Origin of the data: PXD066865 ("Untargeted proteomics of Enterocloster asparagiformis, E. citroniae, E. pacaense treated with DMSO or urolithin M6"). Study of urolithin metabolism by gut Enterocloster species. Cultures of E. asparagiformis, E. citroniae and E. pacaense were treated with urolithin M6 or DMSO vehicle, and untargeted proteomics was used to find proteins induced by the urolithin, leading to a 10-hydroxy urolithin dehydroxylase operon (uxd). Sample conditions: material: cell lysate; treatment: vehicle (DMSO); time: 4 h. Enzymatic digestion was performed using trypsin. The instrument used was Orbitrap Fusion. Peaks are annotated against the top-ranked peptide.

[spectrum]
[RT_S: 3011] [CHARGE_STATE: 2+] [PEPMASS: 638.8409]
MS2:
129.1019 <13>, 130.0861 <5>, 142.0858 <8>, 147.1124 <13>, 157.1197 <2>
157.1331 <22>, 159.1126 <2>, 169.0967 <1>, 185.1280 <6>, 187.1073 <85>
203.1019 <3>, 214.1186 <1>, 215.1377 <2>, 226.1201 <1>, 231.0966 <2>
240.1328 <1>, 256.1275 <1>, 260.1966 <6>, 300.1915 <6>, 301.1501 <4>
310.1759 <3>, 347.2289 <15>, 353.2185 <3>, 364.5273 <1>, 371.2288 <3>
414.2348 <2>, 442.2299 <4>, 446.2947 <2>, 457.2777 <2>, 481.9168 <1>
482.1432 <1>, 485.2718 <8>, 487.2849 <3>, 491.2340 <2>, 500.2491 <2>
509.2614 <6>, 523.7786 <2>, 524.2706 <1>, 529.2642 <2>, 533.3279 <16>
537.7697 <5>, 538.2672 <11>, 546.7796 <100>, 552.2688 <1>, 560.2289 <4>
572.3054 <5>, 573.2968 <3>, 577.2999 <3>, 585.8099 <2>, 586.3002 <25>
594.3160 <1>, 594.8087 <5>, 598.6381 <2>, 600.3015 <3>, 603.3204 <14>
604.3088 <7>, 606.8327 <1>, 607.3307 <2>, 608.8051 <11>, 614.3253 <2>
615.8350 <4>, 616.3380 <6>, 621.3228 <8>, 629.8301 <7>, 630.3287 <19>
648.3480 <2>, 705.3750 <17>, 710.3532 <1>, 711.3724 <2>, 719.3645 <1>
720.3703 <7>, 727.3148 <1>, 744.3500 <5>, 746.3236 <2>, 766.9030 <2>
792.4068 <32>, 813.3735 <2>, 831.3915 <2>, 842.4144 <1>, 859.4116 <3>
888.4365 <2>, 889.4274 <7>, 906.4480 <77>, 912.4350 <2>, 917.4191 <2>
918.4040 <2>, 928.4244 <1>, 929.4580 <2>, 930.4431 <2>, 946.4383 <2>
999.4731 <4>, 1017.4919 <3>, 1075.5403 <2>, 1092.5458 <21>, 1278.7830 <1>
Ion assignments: {"y10^2": 546.7796, "int. SV": 187.1073, "y9": 906.4480, "y8": 792.4068, "a2": 157.1331, "y10": 1092.5458, "prec-NH3^2": 630.3287, "y7": 705.3750, "y5": 533.3279, "y3": 347.2289, "y11^2": 603.3204, "y1": 147.1124, "y1-H2O": 129.1019, "y10-NH3^2": 538.2672, "b4": 485.2718, "prec-H2O^2": 629.8301, "y9-NH3": 889.4274, "b2": 185.1280, "y2": 260.1966, "int. LK(cm)": 300.1915, "y1-NH3": 130.0861, "y10-H2O^2": 537.7697, "b5": 572.3054, "b7": 744.3500, "y11-NH3^2": 594.8087, "int. K(cm)N": 301.1501, "b10-H2O": 999.4731, "b3-H2O": 353.2185, "b3": 371.2288, "b10": 1017.4919, "y4": 446.2947, "y9-H2O": 888.4365, "b9-H2O": 912.4350, "int. LK(cm)N": 414.2348, "b9": 930.4431, "b8-H2O": 813.3735, "y6": 648.3480, "int. SV-CO": 159.1126, "y10-NH3": 1075.5403, "a4": 457.2777, "b8": 831.3915, "b7-NH3": 727.3148, "y11-H2O^2": 594.3160, "int. SV-H2O": 169.0967}
Peptide matches:
- ALK(cm)NSGDSVSLK (likely, 75%)